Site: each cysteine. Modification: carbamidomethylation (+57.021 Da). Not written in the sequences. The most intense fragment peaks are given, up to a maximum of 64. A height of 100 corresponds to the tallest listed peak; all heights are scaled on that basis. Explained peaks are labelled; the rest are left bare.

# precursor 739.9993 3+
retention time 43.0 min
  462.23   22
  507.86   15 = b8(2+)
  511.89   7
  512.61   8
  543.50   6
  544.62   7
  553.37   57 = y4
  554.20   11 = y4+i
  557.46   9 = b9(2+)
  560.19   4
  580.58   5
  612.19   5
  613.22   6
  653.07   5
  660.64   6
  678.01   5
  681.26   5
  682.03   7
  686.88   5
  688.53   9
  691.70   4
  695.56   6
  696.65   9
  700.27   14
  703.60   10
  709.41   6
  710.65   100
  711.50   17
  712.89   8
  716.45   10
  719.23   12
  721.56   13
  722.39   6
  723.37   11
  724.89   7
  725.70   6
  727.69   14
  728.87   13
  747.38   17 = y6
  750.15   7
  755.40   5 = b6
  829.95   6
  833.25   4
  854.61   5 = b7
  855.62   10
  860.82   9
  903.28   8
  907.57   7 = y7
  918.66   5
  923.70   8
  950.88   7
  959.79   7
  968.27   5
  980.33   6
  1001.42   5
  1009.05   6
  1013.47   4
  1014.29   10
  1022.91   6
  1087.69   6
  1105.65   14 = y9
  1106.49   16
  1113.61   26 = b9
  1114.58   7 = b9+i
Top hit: HYYYAGVCVPTCPPNTYR
Confidence: 99%
Alternative assignments: none
Mods: only the fixed ones | Calculated monoisotopic mass: 2216.9772 Da | Bond coverage: 7 of 17 | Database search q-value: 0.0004 | Species: Canis lupus | Neutral mass: 2216.976 Da | Order not shown by the fragments: H1-G6, P10-T11, N15-R18

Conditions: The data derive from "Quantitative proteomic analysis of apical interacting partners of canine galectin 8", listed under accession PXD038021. The sample material stems from Canis lupus familiaris. Sample details: treatment: GST-galectin 8 pull-down; extract: apical biotinylation and two-step affinity purification. Protease used: trypsin. Spectra were acquired by CID fragmentation; the instrument was LTQ Orbitrap Elite. Fragment tolerance: 0.5 m/z.